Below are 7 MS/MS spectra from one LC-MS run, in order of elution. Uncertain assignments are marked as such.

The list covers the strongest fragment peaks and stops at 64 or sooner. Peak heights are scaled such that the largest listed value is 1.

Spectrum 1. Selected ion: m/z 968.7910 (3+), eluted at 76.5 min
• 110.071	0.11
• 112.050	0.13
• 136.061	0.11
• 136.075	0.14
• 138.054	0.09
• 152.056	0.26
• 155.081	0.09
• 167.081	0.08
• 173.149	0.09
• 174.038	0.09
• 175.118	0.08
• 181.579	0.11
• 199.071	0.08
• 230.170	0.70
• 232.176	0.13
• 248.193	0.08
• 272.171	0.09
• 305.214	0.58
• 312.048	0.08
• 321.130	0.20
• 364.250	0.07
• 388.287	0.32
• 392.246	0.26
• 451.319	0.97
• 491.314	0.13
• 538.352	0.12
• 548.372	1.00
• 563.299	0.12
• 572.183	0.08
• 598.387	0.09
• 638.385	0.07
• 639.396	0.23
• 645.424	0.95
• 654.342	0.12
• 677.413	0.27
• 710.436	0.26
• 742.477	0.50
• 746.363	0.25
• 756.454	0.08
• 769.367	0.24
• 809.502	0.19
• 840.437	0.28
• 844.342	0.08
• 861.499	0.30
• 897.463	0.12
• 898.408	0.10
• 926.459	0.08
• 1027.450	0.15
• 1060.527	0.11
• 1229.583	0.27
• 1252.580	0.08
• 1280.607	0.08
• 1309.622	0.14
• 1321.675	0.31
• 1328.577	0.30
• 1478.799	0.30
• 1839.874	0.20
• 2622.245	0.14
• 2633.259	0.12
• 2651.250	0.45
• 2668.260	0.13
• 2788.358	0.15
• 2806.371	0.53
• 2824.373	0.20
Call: [TMTpro]-SFDDEESVDGNRPSS[Phospho]AASAFK[TMTpro]
Confidence: 50%
Other contenders: [TMTpro]-SFDDEESVDGNRPS[Phospho]SAASAFK[TMTpro] 35%; anything else 15%
Peaks accounted for (best match):
- 305.21: cleaved tag
- 364.25: a1
- 392.25: b1
- 451.32: y1
- 598.39: y2
- 654.34: b3
- 756.45: y4
- 769.37: b4
- 898.41: b5
- 1027.45: b6
- 1328.58: b9
- 1478.80: y12-H3PO4

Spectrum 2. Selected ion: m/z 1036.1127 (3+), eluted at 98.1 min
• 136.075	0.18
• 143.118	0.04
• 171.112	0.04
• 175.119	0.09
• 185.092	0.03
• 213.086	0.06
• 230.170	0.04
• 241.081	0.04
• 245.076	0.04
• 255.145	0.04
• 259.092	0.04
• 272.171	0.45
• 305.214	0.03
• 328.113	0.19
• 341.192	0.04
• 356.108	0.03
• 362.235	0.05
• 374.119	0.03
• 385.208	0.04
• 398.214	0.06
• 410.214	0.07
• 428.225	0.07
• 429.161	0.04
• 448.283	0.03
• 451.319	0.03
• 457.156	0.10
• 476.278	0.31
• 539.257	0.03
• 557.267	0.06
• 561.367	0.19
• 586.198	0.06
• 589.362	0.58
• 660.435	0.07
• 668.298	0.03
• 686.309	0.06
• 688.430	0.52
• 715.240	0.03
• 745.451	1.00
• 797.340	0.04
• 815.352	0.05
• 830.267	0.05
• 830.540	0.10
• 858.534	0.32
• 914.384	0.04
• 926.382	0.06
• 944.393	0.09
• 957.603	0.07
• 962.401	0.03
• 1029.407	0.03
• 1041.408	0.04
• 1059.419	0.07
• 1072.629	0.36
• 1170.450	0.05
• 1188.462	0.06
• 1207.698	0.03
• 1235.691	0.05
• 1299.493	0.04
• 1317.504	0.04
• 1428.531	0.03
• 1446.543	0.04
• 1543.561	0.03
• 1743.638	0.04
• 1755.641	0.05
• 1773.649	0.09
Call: [TMTpro]-GNLVGLVDYPDDEEEDEEEESS[Phospho]PR
Confidence: 98%
Calculated mass: 3105.3148 Da
Share of listed intensity explained: 88%
Peaks accounted for:
- 136.08: Y immonium
- 143.12: int GL-CO
- 171.11: int GL
- 175.12: y1
- 185.09: int PD-CO
- 213.09: int PD
- 241.08: int EE-H2O
- 245.08: int DE
- 255.15: y2-NH3
- 259.09: int EE
- 272.17: y2
- 305.21: cleaved tag
- 328.11: int PDD
- 341.19: y3-H3PO4
- 356.11: int DEE-H2O
- 362.24: b1
- 374.12: int DEE
- 385.21: int GLVD
- 428.23: y4-H3PO4
- 448.28: a2
- 457.16: int PDDE
- 476.28: b2
- 557.27: y5-H3PO4
- 561.37: a3
- 586.20: int PDDEE
- 589.36: b3
- 660.44: a4
- 686.31: y6-H3PO4
- 688.43: b4
- 715.24: int PDDEEE
- 745.45: b5
- 815.35: y7-H3PO4
- 830.54: a6
- 858.53: b6
- 944.39: y8-H3PO4
- 957.60: b7
- 1059.42: y9-H3PO4
- 1072.63: b8
- 1188.46: y10-H3PO4
- 1207.70: a9
- 1235.69: b9
- 1317.50: y11-H3PO4
- 1446.54: y12-H3PO4
- 1773.65: y15-H3PO4

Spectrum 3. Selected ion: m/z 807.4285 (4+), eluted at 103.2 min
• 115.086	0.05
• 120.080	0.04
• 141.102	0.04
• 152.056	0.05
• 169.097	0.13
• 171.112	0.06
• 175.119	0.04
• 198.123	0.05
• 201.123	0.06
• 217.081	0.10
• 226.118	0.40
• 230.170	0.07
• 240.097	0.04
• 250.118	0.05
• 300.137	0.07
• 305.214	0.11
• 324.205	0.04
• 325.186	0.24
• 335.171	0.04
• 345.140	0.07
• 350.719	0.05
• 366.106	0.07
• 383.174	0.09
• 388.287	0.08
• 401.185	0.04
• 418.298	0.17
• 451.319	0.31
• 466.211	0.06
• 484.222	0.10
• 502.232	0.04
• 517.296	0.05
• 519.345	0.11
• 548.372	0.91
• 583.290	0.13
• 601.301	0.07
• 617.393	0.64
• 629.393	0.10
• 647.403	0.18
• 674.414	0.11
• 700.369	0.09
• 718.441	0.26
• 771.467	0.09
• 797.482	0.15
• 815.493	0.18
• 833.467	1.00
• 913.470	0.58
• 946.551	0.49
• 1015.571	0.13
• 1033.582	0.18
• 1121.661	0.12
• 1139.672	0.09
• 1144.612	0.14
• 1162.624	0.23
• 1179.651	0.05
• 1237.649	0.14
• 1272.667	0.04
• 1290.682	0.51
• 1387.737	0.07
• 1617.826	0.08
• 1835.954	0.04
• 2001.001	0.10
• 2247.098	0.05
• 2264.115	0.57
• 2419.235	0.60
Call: [TMTpro]-LTQADISEQPAMTTVVPQVPTS[Phospho]PK[TMTpro]
Confidence: 99%
Calculated mass: 3225.6853 Da
Share of listed intensity explained: 77%
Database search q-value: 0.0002
Peaks accounted for:
- 141.10: int PA-CO
- 169.10: int PA
- 198.12: int QP-CO
- 201.12: int IS
- 217.08: int SE
- 226.12: int QP
- 300.14: int PAM
- 305.21: cleaved tag
- 325.19: int VPQ
- 345.14: int SEQ
- 366.11: int PTS[Phospho]
- 401.19: int PAMT
- 418.30: b1
- 451.32: y1
- 502.23: int PAMTT
- 519.35: b2
- 548.37: y2
- 601.30: int PAMTTV
- 617.39: y3-H3PO4
- 629.39: b3-H2O
- 647.40: b3
- 718.44: b4
- 815.49: y5-H3PO4
- 833.47: b5
- 913.47: y5
- 946.55: b6
- 1015.57: b7-H2O
- 1033.58: b7
- 1139.67: y8-H3PO4
- 1144.61: b8-H2O
- 1162.62: b8
- 1237.65: y8
- 1272.67: b9-H2O
- 1290.68: b9
- 1387.74: b10
- 2264.12: y18-NH3

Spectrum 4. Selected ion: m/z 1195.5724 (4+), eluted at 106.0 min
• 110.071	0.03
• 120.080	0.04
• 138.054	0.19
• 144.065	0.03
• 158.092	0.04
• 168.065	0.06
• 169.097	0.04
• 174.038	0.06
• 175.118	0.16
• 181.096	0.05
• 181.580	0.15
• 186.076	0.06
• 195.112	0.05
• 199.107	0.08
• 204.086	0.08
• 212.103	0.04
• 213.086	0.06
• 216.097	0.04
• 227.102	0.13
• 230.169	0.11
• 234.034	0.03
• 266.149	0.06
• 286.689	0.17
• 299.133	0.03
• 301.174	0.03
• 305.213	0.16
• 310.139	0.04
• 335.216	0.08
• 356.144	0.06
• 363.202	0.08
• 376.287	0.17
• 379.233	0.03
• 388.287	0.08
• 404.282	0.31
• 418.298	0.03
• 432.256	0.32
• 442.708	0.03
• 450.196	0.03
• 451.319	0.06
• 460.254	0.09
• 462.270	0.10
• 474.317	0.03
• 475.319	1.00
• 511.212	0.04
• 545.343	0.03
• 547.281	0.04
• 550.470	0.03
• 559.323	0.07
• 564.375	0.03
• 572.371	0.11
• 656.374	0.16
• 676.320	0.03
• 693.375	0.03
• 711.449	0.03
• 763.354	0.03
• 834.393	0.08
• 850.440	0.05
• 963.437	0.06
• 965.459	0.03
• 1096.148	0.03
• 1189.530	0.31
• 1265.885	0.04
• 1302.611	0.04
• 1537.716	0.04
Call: [TMTpro]-VAPPPPALT[Phospho]PDSQTVDSSC[Carbamidomethyl]K[TMTpro]T[Phospho]PEVSFLPEEASEDTGVR
Confidence: 15%
Other contenders: [TMTpro]-VAPPPPALT[Phospho]PDSQTVDSSC[Carbamidomethyl]K[TMTpro]TPEVS[Phospho]FLPEEASEDTGVR 5%; [TMTpro]-VAPPPPALT[Phospho]PDS[Phospho]QTVDSSC[Carbamidomethyl]K[TMTpro]TPEVSFLPEEASEDTGVR 5%; [TMTpro]-VAPPPPALT[Phospho]PDSQTVDS[Phospho]SC[Carbamidomethyl]K[TMTpro]TPEVSFLPEEASEDTGVR 5%; anything else 70%
Peaks accounted for (best match):
- 120.08: F immonium
- 158.09: y1-NH3
- 169.10: int AP
- 175.12: y1
- 195.11: int PP
- 199.11: int PE-CO
- 213.09: int PD
- 216.10: int SQ
- 227.10: int PE
- 266.15: int APP
- 305.21: cleaved tag
- 356.14: int PEE
- 363.20: int APPP
- 376.29: a1
- 379.23: int PPAL
- 404.28: b1
- 432.26: y4
- 460.25: int PPPPA
- 475.32: b2
- 547.28: y5
- 572.37: b3
- 676.32: y6
- 763.35: y7
- 834.39: y8
- 963.44: y9
- 1189.53: y11
- 1302.61: y12

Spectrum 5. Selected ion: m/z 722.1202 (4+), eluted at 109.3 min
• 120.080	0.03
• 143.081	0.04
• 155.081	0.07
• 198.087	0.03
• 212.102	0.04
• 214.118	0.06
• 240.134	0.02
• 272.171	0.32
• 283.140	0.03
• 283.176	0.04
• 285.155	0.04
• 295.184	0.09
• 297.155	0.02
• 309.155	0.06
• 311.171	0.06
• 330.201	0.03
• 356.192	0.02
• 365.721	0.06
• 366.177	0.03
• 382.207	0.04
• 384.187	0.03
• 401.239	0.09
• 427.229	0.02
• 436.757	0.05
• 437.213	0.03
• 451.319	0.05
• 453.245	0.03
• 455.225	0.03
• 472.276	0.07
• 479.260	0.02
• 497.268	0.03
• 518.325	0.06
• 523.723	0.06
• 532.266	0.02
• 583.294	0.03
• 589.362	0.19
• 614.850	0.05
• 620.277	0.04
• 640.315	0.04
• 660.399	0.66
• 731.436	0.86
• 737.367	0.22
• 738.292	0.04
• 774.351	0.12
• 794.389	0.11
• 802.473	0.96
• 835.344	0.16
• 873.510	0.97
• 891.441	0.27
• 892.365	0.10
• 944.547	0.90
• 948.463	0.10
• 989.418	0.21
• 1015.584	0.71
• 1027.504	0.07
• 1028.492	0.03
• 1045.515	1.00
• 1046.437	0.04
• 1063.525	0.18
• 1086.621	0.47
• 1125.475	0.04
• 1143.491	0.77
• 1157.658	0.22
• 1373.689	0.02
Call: [TMTpro]-AAAAAAAAAAAAASVGGTIPGPGPGGGQS[Phospho]PR
Confidence: 99%
Calculated mass: 2884.4517 Da
Share of listed intensity explained: 88%
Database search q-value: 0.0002
Peaks accounted for:
- 143.08: int AA
- 155.08: int PG
- 212.10: int GPG
- 214.12: int AAA
- 272.17: y2
- 285.16: int AAAA
- 309.16: int PGPG
- 366.18: int PGPGG
- 518.33: b3
- 523.72: y11^2
- 583.29: y6-H3PO4
- 589.36: b4
- 620.28: y13-NH3^2
- 640.32: y7-H3PO4
- 660.40: b5
- 731.44: b6
- 737.37: y8-H3PO4
- 738.29: y7
- 794.39: y9-H3PO4
- 802.47: b7
- 835.34: y8
- 873.51: b8
- 891.44: y10-H3PO4
- 892.37: y9
- 944.55: b9
- 948.46: y11-H3PO4
- 989.42: y10
- 1015.58: b10
- 1045.52: y12-H3PO4
- 1046.44: y11
- 1086.62: b11
- 1125.48: y12-H2O
- 1143.49: y12
- 1157.66: b12
- 1373.69: y16-H3PO4

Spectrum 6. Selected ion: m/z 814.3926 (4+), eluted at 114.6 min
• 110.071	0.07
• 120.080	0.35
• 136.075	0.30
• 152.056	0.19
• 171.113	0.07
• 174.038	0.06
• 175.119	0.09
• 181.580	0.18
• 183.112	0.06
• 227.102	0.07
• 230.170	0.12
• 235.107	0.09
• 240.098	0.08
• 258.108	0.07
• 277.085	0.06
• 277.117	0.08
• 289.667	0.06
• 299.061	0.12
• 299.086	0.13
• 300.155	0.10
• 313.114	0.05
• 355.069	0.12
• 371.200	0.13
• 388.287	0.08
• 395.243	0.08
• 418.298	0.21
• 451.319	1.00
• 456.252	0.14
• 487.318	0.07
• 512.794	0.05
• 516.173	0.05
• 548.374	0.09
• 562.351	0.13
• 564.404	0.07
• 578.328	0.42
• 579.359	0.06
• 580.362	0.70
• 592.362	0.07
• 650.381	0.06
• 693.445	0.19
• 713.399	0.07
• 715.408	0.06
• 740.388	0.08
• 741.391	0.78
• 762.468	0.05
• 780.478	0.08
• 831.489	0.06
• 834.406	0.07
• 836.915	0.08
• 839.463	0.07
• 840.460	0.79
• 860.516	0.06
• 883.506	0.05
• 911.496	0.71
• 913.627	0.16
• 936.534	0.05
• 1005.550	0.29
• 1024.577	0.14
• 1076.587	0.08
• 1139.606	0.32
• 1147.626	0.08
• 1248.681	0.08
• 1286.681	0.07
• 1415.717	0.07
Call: [TMTpro]-LC[Carbamidomethyl]YVALDFEQEM[Oxidation]ATAASS[Phospho]SSLEK[TMTpro]
Confidence: 40%
Other contenders: [TMTpro]-LC[Carbamidomethyl]YVALDFEQEM[Oxidation]ATAASSS[Phospho]SLEK[TMTpro] 35%; [TMTpro]-LC[Carbamidomethyl]YVALDFEQEM[Oxidation]ATAASSSS[Phospho]LEK[TMTpro] 10%; [TMTpro]-LC[Carbamidomethyl]YVALDFEQEM[Oxidation]ATAAS[Phospho]SSSLEK[TMTpro] 10%
Peaks accounted for (best match):
- 120.08: F immonium
- 136.08: Y immonium
- 171.11: int VA
- 240.10: int EQ-H2O
- 258.11: int EQ
- 277.09: int EM[Oxidation]
- 277.12: int FE
- 300.16: int ALD
- 418.30: b1
- 451.32: y1
- 562.35: y2-H2O
- 578.33: b2
- 580.36: y2
- 693.45: y3
- 713.40: a3
- 741.39: b3
- 762.47: y4-H2O
- 780.48: y4
- 840.46: b4
- 883.51: a5
- 911.50: b5
- 936.53: y6-H3PO4
- 1024.58: b6
- 1139.61: b7
- 1286.68: b8
- 1415.72: b9

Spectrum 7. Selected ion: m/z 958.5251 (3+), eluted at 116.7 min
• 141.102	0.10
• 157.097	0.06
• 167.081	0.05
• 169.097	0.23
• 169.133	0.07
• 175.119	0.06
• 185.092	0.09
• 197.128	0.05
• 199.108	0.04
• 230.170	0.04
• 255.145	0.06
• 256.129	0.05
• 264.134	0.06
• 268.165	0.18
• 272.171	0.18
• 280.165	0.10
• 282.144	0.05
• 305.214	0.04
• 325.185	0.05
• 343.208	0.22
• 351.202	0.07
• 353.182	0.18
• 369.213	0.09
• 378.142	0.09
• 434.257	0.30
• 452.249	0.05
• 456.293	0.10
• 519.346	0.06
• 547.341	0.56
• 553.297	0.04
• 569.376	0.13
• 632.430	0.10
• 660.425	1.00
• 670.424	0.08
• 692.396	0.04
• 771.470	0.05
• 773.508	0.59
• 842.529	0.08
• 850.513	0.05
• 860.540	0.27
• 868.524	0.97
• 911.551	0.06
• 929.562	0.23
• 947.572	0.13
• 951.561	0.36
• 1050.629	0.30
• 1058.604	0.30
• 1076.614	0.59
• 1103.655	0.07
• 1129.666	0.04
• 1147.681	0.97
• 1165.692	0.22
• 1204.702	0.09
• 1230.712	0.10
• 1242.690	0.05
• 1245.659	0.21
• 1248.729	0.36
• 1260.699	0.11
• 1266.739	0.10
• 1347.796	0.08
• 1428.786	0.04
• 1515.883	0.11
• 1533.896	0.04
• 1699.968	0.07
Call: [TMTpro]-ELILSSEPSPAVTPVT[Phospho]PTTLIAPR
Confidence: 99%
Calculated mass: 2872.5523 Da
Share of listed intensity explained: 91%
Peaks accounted for:
- 141.10: int PA-CO
- 157.10: int PS-CO
- 167.08: int PS-H2O
- 169.10: int PA
- 169.13: int PV-CO
- 175.12: y1
- 185.09: int PS
- 197.13: int PV
- 199.11: int TP
- 255.15: y2-NH3
- 256.13: int SPA
- 264.13: int PSP-H2O
- 268.17: int PAV
- 272.17: y2
- 282.14: int PSP
- 305.21: cleaved tag
- 343.21: y3
- 353.18: int PSPA
- 369.21: int PAVT
- 378.14: int PVT[Phospho]
- 434.26: b1
- 452.25: int PSPAV
- 456.29: y4
- 519.35: a2
- 547.34: b2
- 553.30: int PSPAVT
- 569.38: y5
- 632.43: a3
- 660.43: b3
- 670.42: y6
- 771.47: y7
- 773.51: b4
- 842.53: b5-H2O
- 850.51: y8-H2O
- 860.54: b5
- 868.52: y8
- 929.56: b6-H2O
- 947.57: b6
- 951.56: y9-H3PO4
- 1050.63: y10-H3PO4
- 1058.60: b7-H2O
- 1076.61: b7
- 1147.68: y11-H3PO4
- 1242.69: b9-H2O
- 1245.66: y11
- 1248.73: y12-H3PO4
- 1260.70: b9
- 1347.80: y13-H3PO4
- 1428.79: b11
- 1515.88: y15-H3PO4
- 1699.97: y17-H3PO4

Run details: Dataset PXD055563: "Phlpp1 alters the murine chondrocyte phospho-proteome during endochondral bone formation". The sample was prepared from Mus musculus. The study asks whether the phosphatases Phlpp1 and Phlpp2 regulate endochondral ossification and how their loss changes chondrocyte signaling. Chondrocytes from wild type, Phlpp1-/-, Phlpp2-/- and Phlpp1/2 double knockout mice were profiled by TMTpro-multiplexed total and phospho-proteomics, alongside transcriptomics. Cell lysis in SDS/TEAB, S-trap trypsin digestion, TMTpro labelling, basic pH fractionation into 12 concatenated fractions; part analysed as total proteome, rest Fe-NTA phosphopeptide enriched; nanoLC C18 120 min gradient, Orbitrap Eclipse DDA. Proteins were cut into peptides with trypsin.